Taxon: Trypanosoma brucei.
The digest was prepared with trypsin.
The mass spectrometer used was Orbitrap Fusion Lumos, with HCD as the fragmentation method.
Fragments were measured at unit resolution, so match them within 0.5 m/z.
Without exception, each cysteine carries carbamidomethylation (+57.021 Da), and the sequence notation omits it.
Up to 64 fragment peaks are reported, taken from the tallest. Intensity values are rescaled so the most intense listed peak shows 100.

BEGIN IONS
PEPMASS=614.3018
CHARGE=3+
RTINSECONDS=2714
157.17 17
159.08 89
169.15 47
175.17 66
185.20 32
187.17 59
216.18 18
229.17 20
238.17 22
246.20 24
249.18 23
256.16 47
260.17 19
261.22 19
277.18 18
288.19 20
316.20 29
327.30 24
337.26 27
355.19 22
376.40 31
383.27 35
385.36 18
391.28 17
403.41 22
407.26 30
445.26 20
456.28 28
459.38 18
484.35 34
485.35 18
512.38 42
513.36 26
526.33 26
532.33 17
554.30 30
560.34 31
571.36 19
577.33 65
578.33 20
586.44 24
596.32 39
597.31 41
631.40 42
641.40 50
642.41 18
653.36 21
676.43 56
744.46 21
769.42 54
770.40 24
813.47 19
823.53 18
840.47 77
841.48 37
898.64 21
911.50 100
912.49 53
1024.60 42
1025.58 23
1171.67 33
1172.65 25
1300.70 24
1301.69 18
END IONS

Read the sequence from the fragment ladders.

The neutral mass of the precursor (m/z 614.3018, 3+) is 1839.884 Da.

y series, C-terminal residue first, counted from water plus a proton (19.018):
y1 175.17: +156.15 = R
y2 246.20: +71.03 = A
y3 383.27: +137.07 = H
y4 512.38: +129.11 = E
y5 641.40: +129.02 = E
y6 769.42: +128.02 = K/Q
y7 840.47: +71.05 = A
y8 911.50: +71.03 = A
y9 1024.60: +113.10 = L/I
y10 1171.67: +147.07 = F
y11 1300.70: +129.03 = E
The gap from the last y ion to the whole peptide (MH+) is 540.19, which corresponds to residues left unassigned

Starting from a proton (1.007), the b series reads from the N-terminus:
b(n) 187.17: +186.16 = a gap (could be W, or A + D, or E + G, or S + V, in either order)
b(n) 355.19: +168.02 = a gap (could be A + P, in either order)

Given the precursor mass, the b ion at 355.19 and the y ion at 1300.70 break bonds that are 186.01 apart: a gap (could be W, or A + D, or E + G, or S + V, in either order)

What the steps support is <gap 186.16><gap 168.02><gap 186.01>EFLAA(K/Q)EEHAR; they leave the rest open. Read L as L or I.

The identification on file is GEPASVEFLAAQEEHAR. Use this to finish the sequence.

186.16 = GE (calculated 186.064)
168.02 = PA (calculated 168.090)
186.01 = SV (calculated 186.100)
The whole peptide comes to 1839.875 Da, against 1839.884 measured.

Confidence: high
Peak annotations: y1 at 175.17, y2 at 246.20, y3 at 383.27, y4 at 512.38, y5 at 641.40, y6 at 769.42, y7 at 840.47, y8 at 911.50, y8 2+ at 456.28, y9 at 1024.60, y10 at 1171.67, y10 2+ at 586.44, y10 3+ at 391.28, y11 at 1300.70, b2 at 187.17, b4 at 355.19, y1-H2O at 157.17, y2-NH3 at 229.17, y7-NH3 at 823.53, b2-H2O at 169.15, b4-H2O at 337.26, a2 at 159.08, a3 at 256.16, y6 2+ or y10-H2O 3+ at 385.36, y5 13C at 642.41, y6 13C at 770.40, y7 13C at 841.48, y8 13C at 912.49, y9 13C at 1025.58, y10 13C at 1172.65, y11 13C at 1301.69